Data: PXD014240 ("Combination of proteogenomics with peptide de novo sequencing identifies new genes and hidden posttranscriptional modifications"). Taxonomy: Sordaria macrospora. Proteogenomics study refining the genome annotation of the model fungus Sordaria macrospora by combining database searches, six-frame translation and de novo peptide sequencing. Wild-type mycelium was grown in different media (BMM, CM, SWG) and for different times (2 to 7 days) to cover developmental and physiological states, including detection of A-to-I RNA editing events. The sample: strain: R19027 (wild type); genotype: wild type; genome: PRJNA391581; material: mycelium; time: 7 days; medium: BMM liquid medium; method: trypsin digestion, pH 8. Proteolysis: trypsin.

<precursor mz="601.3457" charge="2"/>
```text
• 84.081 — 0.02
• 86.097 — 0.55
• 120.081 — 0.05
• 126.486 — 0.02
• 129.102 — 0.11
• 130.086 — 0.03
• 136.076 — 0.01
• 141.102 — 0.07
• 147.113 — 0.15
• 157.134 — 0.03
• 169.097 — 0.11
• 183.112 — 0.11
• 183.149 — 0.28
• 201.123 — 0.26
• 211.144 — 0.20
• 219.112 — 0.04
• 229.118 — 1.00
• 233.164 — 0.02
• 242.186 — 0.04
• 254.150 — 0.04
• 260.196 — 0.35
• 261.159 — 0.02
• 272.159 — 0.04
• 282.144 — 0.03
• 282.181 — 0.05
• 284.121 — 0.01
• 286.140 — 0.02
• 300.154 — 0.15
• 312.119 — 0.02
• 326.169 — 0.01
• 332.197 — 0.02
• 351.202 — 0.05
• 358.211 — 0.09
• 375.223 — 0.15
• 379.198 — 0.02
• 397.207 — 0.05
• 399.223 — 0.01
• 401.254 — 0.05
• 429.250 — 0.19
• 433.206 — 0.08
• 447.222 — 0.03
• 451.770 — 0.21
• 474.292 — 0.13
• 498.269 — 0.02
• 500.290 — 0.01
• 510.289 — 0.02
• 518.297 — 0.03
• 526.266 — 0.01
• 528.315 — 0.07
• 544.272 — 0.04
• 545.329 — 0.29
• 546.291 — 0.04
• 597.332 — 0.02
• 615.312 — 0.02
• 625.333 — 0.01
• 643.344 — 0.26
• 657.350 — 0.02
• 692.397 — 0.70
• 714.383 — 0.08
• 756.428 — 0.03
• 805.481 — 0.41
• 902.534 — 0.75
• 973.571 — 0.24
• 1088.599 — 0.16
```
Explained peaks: 147.113 y1 +K | 260.196 y2 +L | 375.223 y3 +D | 474.292 y4 +V | 545.329 y5 +A | 692.397 y6 +F | 805.481 y7 +L | 902.534 y8 +P | 451.770 y8++ | 973.571 y9 +A | 1088.599 y10 +D | 229.118 b2 +LD | 300.154 b3 +A | 397.207 b4 +P | 510.289 b5 +L | 129.102 y1-H2O | 130.086 y1-NH3 | 242.186 y2-H2O | 282.144 b3-H2O | 379.198 b4-H2O | 201.123 a2 | 272.159 a3 | 141.102 int(AP-CO) | 169.097 int(AP) | 183.149 int(PL-CO) | 211.144 int(PL) | 219.112 int(FA) | 233.164 int(LF-CO) | 261.159 int(LF) | 282.181 int(APL) | 284.121 int(DAP) | 286.140 int(AVD) | 332.197 int(LFA) | 358.211 int(PLF) | 399.223 int(AVDL) | 429.250 int(APLF) | 433.206 int(FAVD) | 528.315 int(PLFAV) | 643.344 int(PLFAVD) | 84.081 imm(K-NH3) | 86.097 imm(L/I) | 120.081 imm(F)
Call: LDAPLFAVDLK
Estimated confidence: 0.99
Mass error: +1.2 ppm
Matched intensity: 91%
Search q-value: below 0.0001
Residues whose order the peaks leave open: none